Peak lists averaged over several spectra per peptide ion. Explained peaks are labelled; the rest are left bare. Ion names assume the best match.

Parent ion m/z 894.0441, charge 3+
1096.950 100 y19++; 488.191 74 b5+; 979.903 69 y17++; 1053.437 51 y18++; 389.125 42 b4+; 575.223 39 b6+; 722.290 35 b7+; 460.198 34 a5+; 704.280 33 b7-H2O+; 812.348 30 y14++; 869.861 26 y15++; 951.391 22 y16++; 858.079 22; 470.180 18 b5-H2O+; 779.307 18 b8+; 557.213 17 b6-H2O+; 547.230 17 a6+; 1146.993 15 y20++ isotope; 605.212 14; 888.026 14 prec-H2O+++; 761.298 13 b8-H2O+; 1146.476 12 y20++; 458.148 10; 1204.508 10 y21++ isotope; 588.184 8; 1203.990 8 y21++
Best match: GSEDVSFGYDPAMDYDSHMQTTVK, fairly confident, 90%
Modified residues: none
Formula: C114H166N28O43S2
Calculated mass: 2679.1105 Da
Bond coverage: 8 of 23
Order not shown by the fragments: G1-E3, P11-K24

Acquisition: The analysed material came from Zea mays. Fragmented using CID.